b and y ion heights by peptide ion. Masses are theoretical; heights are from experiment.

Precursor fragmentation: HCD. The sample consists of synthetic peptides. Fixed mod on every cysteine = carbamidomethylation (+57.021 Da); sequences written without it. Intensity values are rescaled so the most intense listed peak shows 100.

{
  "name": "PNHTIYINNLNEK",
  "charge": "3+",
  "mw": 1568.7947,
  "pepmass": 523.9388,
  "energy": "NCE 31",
  "ions": {"147.113": [20, "y1"],"212.103": [36, "b2"],"225.608": [5, "b4^2"],"276.155": [56, "y2"],"282.150": [11, "b5^2"],"349.162": [17, "b3"],"363.682": [16, "b6^2"],"366.188": [3, "y6^2"],"390.198": [31, "y3"],"420.224": [2, "b7^2"],"422.730": [6, "y7^2"],"450.210": [32, "b4"],"477.246": [4, "b8^2"],"503.282": [26, "y4"],"534.267": [13, "b9^2"],"563.294": [53, "b5"],"590.809": [34, "b10^2"],"617.325": [39, "y5"],"647.831": [44, "b11^2"],"679.857": [3, "y11^2"],"712.352": [3, "b12^2"],"726.357": [72, "b6"],"731.368": [100, "y6"],"736.878": [8, "y12^2"],"839.441": [8, "b7"],"844.452": [92, "y7"],"953.484": [8, "b8"],"1007.516": [16, "y8"],"1067.527": [3, "b9"],"1120.600": [2, "y9"],"1221.647": [5, "y10"]}
}

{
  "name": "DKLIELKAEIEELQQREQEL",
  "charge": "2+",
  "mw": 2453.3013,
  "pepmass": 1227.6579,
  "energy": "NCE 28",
  "ions": {"244.129": [8, "b2"],"357.213": [19, "b3"],"470.297": [24, "b4"],"599.340": [45, "b5"],"674.347": [16, "y5"],"712.424": [53, "b6"],"802.405": [21, "y6"],"840.519": [48, "b7"],"911.556": [28, "b8"],"928.492": [6, "y15^2"],"930.464": [27, "y7"],"969.039": [9, "b16^2"],"993.013": [8, "y16^2"],"1033.560": [22, "b17^2"],"1040.599": [35, "b9"],"1043.548": [23, "y8"],"1049.555": [23, "y17^2"],"1097.589": [41, "b18^2"],"1106.097": [42, "y18^2"],"1153.683": [25, "b10"],"1162.111": [100, "b19^2"],"1170.145": [84, "y19^2"],"1172.591": [25, "y9"],"1282.725": [11, "b11"],"1301.633": [20, "y10"],"1414.717": [15, "y11"],"1543.760": [9, "y12"],"1614.797": [7, "y13"]}
}

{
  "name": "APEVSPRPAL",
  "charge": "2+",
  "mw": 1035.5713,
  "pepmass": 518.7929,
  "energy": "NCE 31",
  "ions": {"132.102": [3, "y1"],"169.097": [31, "b2"],"277.176": [3, "y5^2"],"298.140": [34, "b3"],"300.192": [6, "y3"],"320.692": [1, "y6^2"],"397.208": [8, "b4"],"417.727": [4, "b8^2"],"456.293": [3, "y4"],"483.274": [95, "y9^2"],"484.240": [3, "b5"],"553.346": [45, "y5"],"640.378": [99, "y6"],"737.394": [3, "b7"],"739.446": [100, "y7"],"868.489": [91, "y8"],"965.541": [8, "y9"]}
}

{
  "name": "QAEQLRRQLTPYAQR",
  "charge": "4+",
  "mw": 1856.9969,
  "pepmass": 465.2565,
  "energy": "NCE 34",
  "ions": {"175.119": [41, "y1"],"200.103": [7, "b2"],"303.178": [24, "y2"],"317.669": [22, "y5^2"],"329.146": [2, "b3"],"374.215": [100, "y3"],"375.216": [15, "b9^3"],"424.735": [3, "y7^2"],"441.749": [2, "b7^2"],"467.941": [3, "y11^3"],"488.764": [12, "y8^2"],"510.627": [14, "y12^3"],"537.278": [49, "y4"],"553.641": [32, "y13^3"],"562.320": [2, "b9^2"],"566.815": [3, "y9^2"],"577.320": [51, "y14^3"],"612.844": [3, "b10^2"],"634.331": [64, "y5"],"735.378": [5, "y6"],"778.421": [2, "b13^2"],"848.462": [3, "y7"]}
}

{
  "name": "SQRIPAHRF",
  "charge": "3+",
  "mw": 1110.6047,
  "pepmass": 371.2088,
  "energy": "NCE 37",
  "ions": {"186.603": [20, "b3^2"],"216.098": [11, "b2"],"230.127": [11, "y3^2"],"243.145": [2, "b4^2"],"314.172": [5, "y5^2"],"322.187": [18, "y2"],"372.199": [100, "b3"],"448.764": [6, "y7^2"],"459.246": [48, "y3"],"485.283": [23, "b4"],"512.794": [5, "y8^2"],"530.283": [48, "y4"],"627.336": [50, "y5"],"653.373": [2, "b6"],"740.420": [4, "y6"]}
}

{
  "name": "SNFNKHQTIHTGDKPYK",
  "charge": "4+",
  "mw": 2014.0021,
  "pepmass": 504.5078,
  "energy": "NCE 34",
  "ions": {"147.113": [100, "y1"],"202.082": [95, "b2"],"310.176": [25, "y2"],"349.151": [11, "b3"],"404.714": [34, "y7^2"],"407.229": [93, "y3"],"473.243": [64, "y8^2"],"475.581": [16, "y12^3"],"479.230": [16, "b8^2"],"518.279": [9, "y13^3"],"529.785": [20, "y9^2"],"535.324": [64, "y4"],"535.773": [11, "b9^2"],"556.294": [48, "y14^3"],"580.309": [32, "y10^2"],"604.302": [18, "b10^2"],"605.316": [84, "y15^3"],"643.331": [23, "y16^3"],"644.338": [23, "y11^2"],"707.372": [64, "y6"],"712.868": [77, "y12^2"],"776.915": [14, "y13^2"],"808.420": [82, "y7"],"833.937": [9, "y14^2"],"945.479": [30, "y8"],"1159.611": [9, "y10"]}
}

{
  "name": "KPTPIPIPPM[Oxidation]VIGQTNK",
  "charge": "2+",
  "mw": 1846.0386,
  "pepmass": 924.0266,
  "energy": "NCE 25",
  "ions": {"226.155": [38, "b2"],"327.203": [39, "b3"],"362.203": [25, "y3"],"537.340": [76, "b5"],"547.283": [32, "y5"],"655.860": [12, "y12^2"],"660.367": [13, "y6"],"712.403": [10, "y13^2"],"747.476": [83, "b7"],"760.929": [13, "y14^2"],"811.453": [33, "y15^2"],"850.974": [19, "b16^2"],"859.979": [29, "y16^2"],"1100.577": [100, "y10"],"1300.770": [30, "b12"],"1310.714": [93, "y12"],"1485.850": [28, "b14"],"1520.850": [29, "y14"]}
}

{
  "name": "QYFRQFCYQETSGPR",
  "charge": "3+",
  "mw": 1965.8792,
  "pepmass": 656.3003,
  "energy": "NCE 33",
  "ions": {"165.100": [4, "y3^2"],"175.119": [9, "y1"],"259.140": [2, "y5^2"],"272.172": [8, "y2"],"292.129": [15, "b2"],"329.193": [18, "y3"],"387.691": [1, "y7^2"],"416.225": [37, "y4"],"435.716": [4, "b6^2"],"439.198": [2, "b3"],"515.732": [3, "b7^2"],"517.273": [78, "y5"],"595.299": [10, "b4"],"597.263": [8, "b8^2"],"646.315": [100, "y6"],"723.357": [6, "b5"],"764.852": [11, "y12^2"],"774.374": [62, "y7"],"838.386": [58, "y13^2"],"870.426": [9, "b6"],"919.918": [18, "y14^2"],"937.437": [37, "y8"],"1030.456": [10, "b7"],"1097.468": [13, "y9"],"1193.520": [5, "b8"],"1244.536": [3, "y10"],"1321.578": [2, "b9"],"1372.595": [2, "y11"]}
}